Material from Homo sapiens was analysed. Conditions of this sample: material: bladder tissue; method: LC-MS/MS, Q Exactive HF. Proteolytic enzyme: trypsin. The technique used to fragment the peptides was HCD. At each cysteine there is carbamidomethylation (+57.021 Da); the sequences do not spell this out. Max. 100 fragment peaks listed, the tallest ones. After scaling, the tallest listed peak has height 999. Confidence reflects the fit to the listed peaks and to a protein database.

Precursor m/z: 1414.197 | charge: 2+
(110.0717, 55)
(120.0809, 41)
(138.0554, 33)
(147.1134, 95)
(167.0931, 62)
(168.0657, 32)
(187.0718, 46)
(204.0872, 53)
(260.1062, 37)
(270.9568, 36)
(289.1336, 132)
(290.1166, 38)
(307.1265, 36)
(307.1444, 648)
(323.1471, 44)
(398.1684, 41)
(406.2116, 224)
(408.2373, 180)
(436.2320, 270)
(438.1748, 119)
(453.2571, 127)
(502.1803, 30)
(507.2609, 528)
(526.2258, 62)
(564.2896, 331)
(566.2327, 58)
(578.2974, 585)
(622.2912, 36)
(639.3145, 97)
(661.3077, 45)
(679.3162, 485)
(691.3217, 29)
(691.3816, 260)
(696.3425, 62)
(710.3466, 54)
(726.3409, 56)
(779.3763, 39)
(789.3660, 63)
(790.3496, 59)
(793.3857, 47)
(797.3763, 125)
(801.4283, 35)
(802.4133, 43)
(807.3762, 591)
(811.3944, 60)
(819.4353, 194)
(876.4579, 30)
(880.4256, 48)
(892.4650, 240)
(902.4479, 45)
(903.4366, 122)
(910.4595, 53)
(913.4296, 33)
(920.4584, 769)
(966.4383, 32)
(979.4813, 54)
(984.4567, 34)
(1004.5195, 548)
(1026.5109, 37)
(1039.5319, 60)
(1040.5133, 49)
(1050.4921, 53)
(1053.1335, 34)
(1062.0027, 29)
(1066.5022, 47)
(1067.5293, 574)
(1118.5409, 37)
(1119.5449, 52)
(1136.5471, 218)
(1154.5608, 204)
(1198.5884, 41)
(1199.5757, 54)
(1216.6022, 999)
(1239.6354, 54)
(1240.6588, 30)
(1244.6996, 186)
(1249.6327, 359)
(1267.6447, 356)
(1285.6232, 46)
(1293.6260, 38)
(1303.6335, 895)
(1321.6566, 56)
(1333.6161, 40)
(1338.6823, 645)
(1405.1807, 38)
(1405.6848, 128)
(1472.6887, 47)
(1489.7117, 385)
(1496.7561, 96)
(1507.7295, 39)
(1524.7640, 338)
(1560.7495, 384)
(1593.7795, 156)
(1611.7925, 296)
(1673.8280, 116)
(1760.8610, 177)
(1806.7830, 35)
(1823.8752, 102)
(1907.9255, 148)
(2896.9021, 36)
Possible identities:
1) LQGHQDQIFSLAWSPDGQQLATVCK (0.99)
Modifications: only the fixed ones; Elemental formula: C124H191N35O39S; Calculated mass: 2826.3759 Da; Explained intensity: 88%; From protein: Coronin-7 (CORO7, P57737); Protein positions: 633-657; Order taken from the database: L1-Q2, G3-H4, G17-Q18
Annotated peaks:
imm(H) 110.0717
imm(F) 120.0809
y1+ 147.1134
int. VC 260.1062
y2-H2O+ 289.1336
y2-NH3+ 290.1166
y2+ 307.1444
int. QGH 323.1471
int. PDGQ 398.1684
y3+ 406.2116
a4+ 408.2373
b4+ 436.2320
int. GHQD 438.1748
y4+ 507.2609
int. PDGQQ 526.2258
b5+ 564.2896
y5+ 578.2974
int. PDGQQL 639.3145
b6-H2O+ 661.3077
b6+ 679.3162
y6+ 691.3816
a7+ 779.3763
b7-H2O+ 789.3660
b7-NH3+ 790.3496
y7-H2O+ 801.4283
y7-NH3+ 802.4133
b7+ 807.3762
y7+ 819.4353
a8+ 892.4650
b8-H2O+ 902.4479
b8-NH3+ 903.4366
b8+ 920.4584
y9+ 1004.5195
a9+ 1039.5319
b9-NH3+ 1050.4921
b9+ 1067.5293
y10+ 1119.5449
b10-H2O+ 1136.5471
b10+ 1154.5608
y11-H2O+ 1198.5884
y11-NH3+ 1199.5757
y11+ 1216.6022
b11-H2O+ 1249.6327
b11+ 1267.6447
y12-H2O+ 1285.6232
y23++ 1293.6260
y12+ 1303.6335
b12-NH3+ 1321.6566
b12+ 1338.6823
parent-H2O++ 1405.1807
parent-NH3++ 1405.6848
y13-NH3+ 1472.6887
y13+ 1489.7117
b13-NH3+ 1507.7295
b13+ 1524.7640
y14+ 1560.7495
b14-H2O+ 1593.7795
b14+ 1611.7925
y15+ 1673.8280
y16+ 1760.8610
b16+ 1823.8752
y17+ 1907.9255